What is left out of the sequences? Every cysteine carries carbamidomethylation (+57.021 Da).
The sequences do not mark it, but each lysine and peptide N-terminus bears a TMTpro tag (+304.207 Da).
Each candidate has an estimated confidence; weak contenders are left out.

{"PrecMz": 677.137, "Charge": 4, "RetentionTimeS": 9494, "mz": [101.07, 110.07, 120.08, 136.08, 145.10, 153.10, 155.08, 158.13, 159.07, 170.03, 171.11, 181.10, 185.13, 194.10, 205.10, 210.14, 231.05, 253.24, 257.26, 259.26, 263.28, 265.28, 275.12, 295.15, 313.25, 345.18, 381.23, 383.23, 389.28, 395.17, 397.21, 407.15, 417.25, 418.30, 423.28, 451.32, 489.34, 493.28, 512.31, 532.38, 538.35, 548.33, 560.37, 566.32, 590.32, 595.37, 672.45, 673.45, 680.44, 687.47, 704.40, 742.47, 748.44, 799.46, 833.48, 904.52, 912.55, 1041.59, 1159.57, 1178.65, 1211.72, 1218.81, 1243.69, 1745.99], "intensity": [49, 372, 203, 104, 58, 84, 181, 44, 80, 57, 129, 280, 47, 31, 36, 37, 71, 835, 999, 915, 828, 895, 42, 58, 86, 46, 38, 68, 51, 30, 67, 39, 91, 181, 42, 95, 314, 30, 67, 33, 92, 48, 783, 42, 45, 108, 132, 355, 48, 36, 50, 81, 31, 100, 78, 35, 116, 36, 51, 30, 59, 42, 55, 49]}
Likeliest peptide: IAAICAGPTALLAHEIGFGSK
Assignment confidence: almost certain
Modifications: only the fixed ones
Theoretical neutral mass: 2704.5231 Da
Neutral mass: 2704.519 Da
Interpreted peaks:
| m/z | ion |
|---|---|
| 110.07 | immonium H |
| 120.08 | immonium F |
| 383.23 | internal-PTAL |
| 418.30 | b1 |
| 451.32 | y1 |
| 489.34 | b2 |
| 532.38 | a3 |
| 538.35 | y2 |
| 560.37 | b3 |
| 595.37 | y3 |
| 673.45 | b4 |
| 799.46 | y5 |
| 833.48 | b5 |
| 904.52 | b6 |
| 912.55 | y6 |
| 1041.59 | y7 |
| 1178.65 | y8 |

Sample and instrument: The sample material stems from Cricetulus griseus. The sample: run type: fraction series; strain: CHO-K1 GS; material: cells; extract: tryptic peptides, high pH reversed-phase fraction; fraction: fraction 4. Enzymatic digestion was performed using trypsin. Spectra from timsTOF Pro.